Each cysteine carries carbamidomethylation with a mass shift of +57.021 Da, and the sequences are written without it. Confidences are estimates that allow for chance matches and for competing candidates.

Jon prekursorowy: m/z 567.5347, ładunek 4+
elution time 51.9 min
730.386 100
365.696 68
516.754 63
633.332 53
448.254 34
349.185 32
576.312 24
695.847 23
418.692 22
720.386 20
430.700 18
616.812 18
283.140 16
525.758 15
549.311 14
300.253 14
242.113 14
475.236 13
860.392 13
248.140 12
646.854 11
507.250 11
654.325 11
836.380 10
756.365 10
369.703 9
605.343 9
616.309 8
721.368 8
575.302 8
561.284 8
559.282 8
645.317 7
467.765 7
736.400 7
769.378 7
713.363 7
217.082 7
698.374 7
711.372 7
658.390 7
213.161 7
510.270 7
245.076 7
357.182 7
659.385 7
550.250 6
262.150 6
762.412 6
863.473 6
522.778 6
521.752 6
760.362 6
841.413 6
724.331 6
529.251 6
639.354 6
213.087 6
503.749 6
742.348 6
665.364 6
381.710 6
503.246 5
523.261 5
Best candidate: RRS[Phospho]IQDLTVTGTEPGQVSSR, 99%
Organism: Homo sapiens | Residues whose order the peaks leave open: R1-D6, T10-G11, T12-E13, S19-R20
Ions assigned:
730.386 100 y7
365.696 68 y7++
516.754 63 b8-H2O++
633.332 53 y6
448.254 34 y4
349.185 32 y3
576.312 24 y5
695.847 23 b12-H2O++
418.692 22 b6++
720.386 20 b13-H3PO4++
430.700 18 ?
616.812 18 b10-H2O++
283.140 16 int(PGQ)
525.758 15 b8++
549.311 14 ?
300.253 14 ?
242.113 14 ?
475.236 13 b7++
860.392 13 ?
248.140 12 ?
646.854 11 ?
507.250 11 ?
654.325 11 b11++
836.380 10 b6
756.365 10 ?
369.703 9 b6-H3PO4++
605.343 9 b11-H3PO4++
616.309 8 y6-NH3
721.368 8 ?
575.302 8 b9++
561.284 8 ?
559.282 8 y5-NH3
645.317 7 b11-H2O++
467.765 7 ?
736.400 7 ?
769.378 7 b13++
713.363 7 y7-NH3
217.082 7 ?
698.374 7 ?
711.372 7 ?
658.390 7 ?
213.161 7 ?
510.270 7 ?
245.076 7 ?
357.182 7 y7-NH3++
659.385 7 ?
550.250 6 ?
262.150 6 y2
762.412 6 ?
863.473 6 ?
522.778 6 ?
521.752 6 ?
760.362 6 b13-H2O++
841.413 6 y8-H2O
724.331 6 ?
529.251 6 ?
639.354 6 ?
213.087 6 ?
503.749 6 ?
742.348 6 ?
665.364 6 ?
381.710 6 ?
503.246 5 ?
523.261 5 ?

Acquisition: This one is from Homo sapiens. Conditions of this sample: strain: Jurkat (CD22BBz CAR clone) co-incubated with NALM6; material: cells; time: 15 min co-incubation; extract: phosphopeptides (TiO2 and Fe-NTA enrichment); fraction: high pH fraction 5. Proteolytic enzyme: trypsin. Measured on Q Exactive HF-X (HCD).